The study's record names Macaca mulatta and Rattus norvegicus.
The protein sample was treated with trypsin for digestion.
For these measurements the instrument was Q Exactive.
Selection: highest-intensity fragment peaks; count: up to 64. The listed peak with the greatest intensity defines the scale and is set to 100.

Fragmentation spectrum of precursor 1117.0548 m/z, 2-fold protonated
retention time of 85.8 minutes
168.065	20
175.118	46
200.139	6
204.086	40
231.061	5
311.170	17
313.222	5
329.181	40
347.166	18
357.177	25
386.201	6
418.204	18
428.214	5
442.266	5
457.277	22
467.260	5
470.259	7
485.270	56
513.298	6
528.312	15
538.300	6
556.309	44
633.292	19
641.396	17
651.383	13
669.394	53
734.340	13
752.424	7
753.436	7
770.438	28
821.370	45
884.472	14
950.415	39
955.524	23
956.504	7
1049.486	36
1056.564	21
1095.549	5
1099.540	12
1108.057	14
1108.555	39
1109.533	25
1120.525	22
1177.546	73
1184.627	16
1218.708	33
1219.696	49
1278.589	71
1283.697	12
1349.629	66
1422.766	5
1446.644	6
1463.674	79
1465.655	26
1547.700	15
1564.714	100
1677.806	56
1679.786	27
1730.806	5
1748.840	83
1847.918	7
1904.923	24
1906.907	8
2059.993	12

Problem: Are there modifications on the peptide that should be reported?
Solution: None.

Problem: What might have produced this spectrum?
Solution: {"KAEGVALTNATGAVESTSQAGDR": "99%"}

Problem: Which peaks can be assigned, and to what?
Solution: 175.118 = y(1), 200.139 = b(2), 311.170 = b(3)-H2O, 329.181 = b(3), 347.166 = y(3), 357.177 = internal AEGV, 386.201 = b(4), 418.204 = y(4), 457.277 = a(5), 467.260 = b(5)-H2O, 485.270 = b(5), 528.312 = a(6), 538.300 = b(6)-H2O, 556.309 = b(6), 633.292 = y(6), 641.396 = a(7), 651.383 = b(7)-H2O, 669.394 = b(7), 734.340 = y(7), 752.424 = b(8)-H2O, 770.438 = b(8), 821.370 = y(8), 884.472 = b(9), 950.415 = y(9), 955.524 = b(10), 1049.486 = y(10), 1056.564 = b(11), 1108.057 = precursor-H2O^2, 1108.555 = precursor-NH3^2, 1120.525 = y(11), 1177.546 = y(12), 1184.627 = b(13), 1278.589 = y(13), 1283.697 = b(14), 1349.629 = y(14), 1446.644 = y(15)-NH3, 1463.674 = y(15), 1547.700 = y(16)-NH3, 1564.714 = y(16), 1677.806 = y(17), 1730.806 = y(18)-H2O, 1748.840 = y(18), 1847.918 = y(19), 1904.923 = y(20)

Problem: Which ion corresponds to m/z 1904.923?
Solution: The peak at m/z 1904.923 is the ion y(20), which here means the last 20 residues (GVALTNATGAVESTSQAGDR), charge 1+.

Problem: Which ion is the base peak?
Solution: The peak at m/z 1564.714 belongs to y(16), i.e. the last 16 residues (TNATGAVESTSQAGDR), charge 1+.

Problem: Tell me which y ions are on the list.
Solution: y1, y3, y4, y6, y7, y8, y9, y10, y11, y12, y13, y14, y15, y16, y17, y18, y19 and y20.